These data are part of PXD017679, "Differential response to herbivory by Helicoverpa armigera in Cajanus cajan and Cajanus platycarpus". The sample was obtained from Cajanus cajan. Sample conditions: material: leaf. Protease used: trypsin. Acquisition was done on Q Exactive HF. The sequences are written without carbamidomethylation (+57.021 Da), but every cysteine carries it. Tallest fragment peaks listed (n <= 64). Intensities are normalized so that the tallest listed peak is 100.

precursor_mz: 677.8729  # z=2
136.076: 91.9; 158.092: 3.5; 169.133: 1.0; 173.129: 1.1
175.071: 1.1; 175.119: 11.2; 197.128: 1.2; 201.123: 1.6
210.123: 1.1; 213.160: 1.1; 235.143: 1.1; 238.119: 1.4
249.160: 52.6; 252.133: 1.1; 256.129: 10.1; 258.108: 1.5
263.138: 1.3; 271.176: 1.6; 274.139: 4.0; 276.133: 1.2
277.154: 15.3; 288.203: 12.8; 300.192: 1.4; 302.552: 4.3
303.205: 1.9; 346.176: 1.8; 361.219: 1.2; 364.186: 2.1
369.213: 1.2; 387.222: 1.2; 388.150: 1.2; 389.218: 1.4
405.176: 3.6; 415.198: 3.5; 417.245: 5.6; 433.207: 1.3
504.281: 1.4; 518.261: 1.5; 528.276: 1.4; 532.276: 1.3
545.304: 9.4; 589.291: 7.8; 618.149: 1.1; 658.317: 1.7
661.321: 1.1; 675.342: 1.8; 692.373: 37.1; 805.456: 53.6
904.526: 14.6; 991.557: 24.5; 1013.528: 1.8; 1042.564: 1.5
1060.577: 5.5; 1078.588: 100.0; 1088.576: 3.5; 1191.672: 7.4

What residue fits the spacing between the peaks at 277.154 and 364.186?
A gap of 87.032 fits serine (S), residue mass 87.032.

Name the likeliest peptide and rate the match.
{"YLSSVLFQELR": "99%"}

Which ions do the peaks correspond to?
175.119: y1; 288.203: y2; 417.245: y3; 545.304: y4; 692.373: y5; 805.456: y6; 904.526: y7; 991.557: y8; 1078.588: y9; 1191.672: y10; 277.154: b2; 364.186: b3; 158.092: y1-NH3; 271.176: y2-NH3; 528.276: y4-NH3; 675.342: y5-NH3; 1060.577: y9-H2O; 346.176: b3-H2O; 433.207: b4-H2O; 532.276: b5-H2O; 249.160: a2; 173.129: internal-LS-CO; 175.071: internal-SS; 201.123: internal-LS; 213.160: internal-VL; 256.129: internal-SSV-H2O; 258.108: internal-QE; 274.139: internal-SSV; 276.133: internal-FQ; 300.192: internal-SVL; 387.222: internal-LSSV; 389.218: internal-LFQ; 405.176: internal-FQE; 518.261: internal-LFQE; 136.076: immonium Y

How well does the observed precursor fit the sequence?
The theoretical value, m/z 677.8719, yields a relative error of +1.5 ppm.

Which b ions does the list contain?
b2 and b3.

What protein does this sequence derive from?
Cysteine synthase (KK1_018812, A0A151TB03), residues 329 to 339.

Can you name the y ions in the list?
y1, y2, y3, y4, y5, y6, y7, y8, y9 and y10.